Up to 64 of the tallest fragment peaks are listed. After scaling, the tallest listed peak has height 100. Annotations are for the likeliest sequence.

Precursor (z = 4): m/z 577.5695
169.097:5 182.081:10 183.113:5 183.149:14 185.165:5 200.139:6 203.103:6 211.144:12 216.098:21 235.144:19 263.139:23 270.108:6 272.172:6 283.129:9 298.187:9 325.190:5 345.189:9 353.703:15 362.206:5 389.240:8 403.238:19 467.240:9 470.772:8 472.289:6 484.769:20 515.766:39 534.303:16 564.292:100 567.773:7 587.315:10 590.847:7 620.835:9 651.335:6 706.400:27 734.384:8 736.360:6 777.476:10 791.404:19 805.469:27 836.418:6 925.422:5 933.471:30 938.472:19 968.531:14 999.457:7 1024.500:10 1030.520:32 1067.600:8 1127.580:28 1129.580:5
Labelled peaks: y7 at 836.42, y8 +P at 933.47, y8^2 at 467.24, y9 +P at 1030.52, y9^2 at 515.77, y10 +P at 1127.58, y10^2 at 564.29, y11^2 +L at 620.84, b7 at 706.40, b7^2 at 353.70, b8 +V at 805.47, b8^2 at 403.24, b9 +Y at 968.53, b9^2 at 484.77, b10 +V at 1067.60, b10^2 at 534.30, b11^2 +L at 590.85, b7-NH3^2 at 345.19, a8 at 777.48, int(AP) at 169.10, int(LP-CO) at 183.15, int(LP) at 211.14, int(VY-CO) at 235.14, int(VY) at 263.14, int(PQV) at 325.19, int(VYV) at 362.21, int(PQVYV) at 587.32
Candidate peptides:
#1 GPVRAPQVYVLPPPAEEMTKK 90%
Elemental formula: C105H171N27O29S | Theoretical neutral mass: 2306.2457 Da | Error: +1.4 ppm | Share of listed intensity explained: 72% | Bond coverage: 8 of 20 | Measured neutral mass: 2306.249 Da | Order taken from the database: G1-Q7, A15-K21

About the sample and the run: Sample species: Mus musculus. The sample: material: brain. Cleavage enzyme: trypsin. Measured on Q Exactive.